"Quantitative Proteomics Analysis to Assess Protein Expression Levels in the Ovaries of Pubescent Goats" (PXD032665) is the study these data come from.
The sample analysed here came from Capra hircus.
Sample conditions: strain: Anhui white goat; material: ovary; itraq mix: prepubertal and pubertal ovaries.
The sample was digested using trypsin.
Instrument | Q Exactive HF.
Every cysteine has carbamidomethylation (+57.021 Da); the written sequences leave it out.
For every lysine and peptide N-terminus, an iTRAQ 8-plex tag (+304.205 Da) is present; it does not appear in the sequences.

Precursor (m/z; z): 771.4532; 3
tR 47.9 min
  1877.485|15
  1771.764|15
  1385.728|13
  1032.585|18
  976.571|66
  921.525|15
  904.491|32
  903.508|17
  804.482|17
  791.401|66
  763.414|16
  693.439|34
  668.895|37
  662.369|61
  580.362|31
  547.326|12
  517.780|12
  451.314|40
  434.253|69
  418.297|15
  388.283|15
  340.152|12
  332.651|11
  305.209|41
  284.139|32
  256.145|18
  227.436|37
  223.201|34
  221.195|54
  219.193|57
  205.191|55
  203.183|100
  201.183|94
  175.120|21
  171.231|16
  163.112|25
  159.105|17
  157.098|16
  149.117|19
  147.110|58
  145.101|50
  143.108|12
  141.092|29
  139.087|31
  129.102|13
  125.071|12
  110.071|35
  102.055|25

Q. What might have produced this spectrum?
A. ELDELKPWIEK - 99%

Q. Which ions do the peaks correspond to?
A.
m/z 102.055: imm. E
m/z 305.209: cleaved tag
m/z 434.253: b1
m/z 451.314: y1
m/z 547.326: b2
m/z 580.362: y2
m/z 662.369: b3
m/z 668.895: b6(2+)
m/z 693.439: y3
m/z 763.414: a4
m/z 791.401: b4
m/z 904.491: b5
m/z 976.571: y5

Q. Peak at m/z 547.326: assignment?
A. The m/z 547.326 peak is b2, meaning the first 2 residues (EL), charge 1+.